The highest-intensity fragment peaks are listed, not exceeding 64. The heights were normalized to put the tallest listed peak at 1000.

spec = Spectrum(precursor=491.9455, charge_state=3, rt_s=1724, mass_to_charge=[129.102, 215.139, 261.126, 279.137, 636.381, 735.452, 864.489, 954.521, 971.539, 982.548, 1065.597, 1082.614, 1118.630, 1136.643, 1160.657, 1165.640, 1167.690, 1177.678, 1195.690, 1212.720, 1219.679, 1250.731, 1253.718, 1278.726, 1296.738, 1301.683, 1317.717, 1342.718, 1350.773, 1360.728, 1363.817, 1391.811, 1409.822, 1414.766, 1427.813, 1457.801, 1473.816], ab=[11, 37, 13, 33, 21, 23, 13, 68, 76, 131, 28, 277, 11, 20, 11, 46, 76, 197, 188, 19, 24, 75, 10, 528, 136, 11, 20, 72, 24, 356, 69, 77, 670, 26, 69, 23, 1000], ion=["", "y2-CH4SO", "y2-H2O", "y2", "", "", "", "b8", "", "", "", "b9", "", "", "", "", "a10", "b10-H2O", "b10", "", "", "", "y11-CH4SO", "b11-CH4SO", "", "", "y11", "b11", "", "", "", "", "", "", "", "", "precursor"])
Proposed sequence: RPRLTSNEKLM[Oxidation]L 90%
Chemical formula: C62H112N20O19S | Calculated monoisotopic mass: 1472.8133 Da | Share of listed intensity explained: 56% | Cleavages seen: 5 of 11 | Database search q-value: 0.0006 | Protein match: Trafficking protein particle complex subunit 4 (TRAPPC4, Q9Y296) | Residues: 100-111 | Observed mass: 1472.815 Da

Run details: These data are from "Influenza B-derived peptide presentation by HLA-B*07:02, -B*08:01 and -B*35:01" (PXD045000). organism=Homo sapiens. Experimental condition: strain: C1R.B*07:02; material: B-lymphoblastoid cells; genotype: transfected with HLA-B*07:02; treatment: uninfected; extract: HLA class I peptides immunopurified with W6/32 antibody; fraction: pool 8. Take into account that no protease digestion was applied to these peptides. Recorded on Q Exactive.